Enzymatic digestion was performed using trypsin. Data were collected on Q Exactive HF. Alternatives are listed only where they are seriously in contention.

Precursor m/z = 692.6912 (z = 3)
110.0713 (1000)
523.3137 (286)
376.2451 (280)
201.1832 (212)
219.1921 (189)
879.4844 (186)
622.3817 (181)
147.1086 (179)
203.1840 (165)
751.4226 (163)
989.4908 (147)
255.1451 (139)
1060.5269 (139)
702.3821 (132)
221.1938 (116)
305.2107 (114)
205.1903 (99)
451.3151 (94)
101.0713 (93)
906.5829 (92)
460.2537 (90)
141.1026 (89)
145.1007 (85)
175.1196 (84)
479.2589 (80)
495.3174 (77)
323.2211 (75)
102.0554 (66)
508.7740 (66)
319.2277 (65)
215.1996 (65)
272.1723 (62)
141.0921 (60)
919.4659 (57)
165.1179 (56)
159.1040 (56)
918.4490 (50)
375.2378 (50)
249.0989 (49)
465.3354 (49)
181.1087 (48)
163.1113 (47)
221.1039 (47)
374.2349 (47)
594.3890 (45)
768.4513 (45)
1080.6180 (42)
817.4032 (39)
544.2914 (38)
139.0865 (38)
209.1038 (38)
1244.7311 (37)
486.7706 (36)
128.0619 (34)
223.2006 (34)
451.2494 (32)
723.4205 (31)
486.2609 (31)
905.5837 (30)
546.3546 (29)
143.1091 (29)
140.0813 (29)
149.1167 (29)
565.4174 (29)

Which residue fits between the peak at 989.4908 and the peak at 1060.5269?
They sit 71.0361 apart, and that matches alanine (A) (residue mass 71.0371).

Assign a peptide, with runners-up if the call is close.
#1 [iTRAQ8plex]-AFVEQHAATDLESTPR, confident, 99%

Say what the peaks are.
imm Q at 101.07 | imm E at 102.06 | imm H at 110.07 | y1 at 175.12 | int(HA-CO) at 181.11 | int(HA) at 209.10 | y2-NH3 at 255.15 | y2 at 272.17 | cleaved tag at 305.21 | b1 at 376.25 | y4 at 460.25 | a2 at 495.32 | b6^2+ at 508.77 | b2 at 523.31 | b7^2+ at 544.29 | a3 at 594.39 | b3 at 622.38 | y6 at 702.38 | b4 at 751.42 | y7 at 817.40 | b5 at 879.48 | y8 at 918.45 | y9 at 989.49 | y10 at 1060.53

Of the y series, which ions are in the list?
y1, y2, y4, y6, y7, y8, y9 and y10.

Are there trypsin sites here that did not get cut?
No site was missed.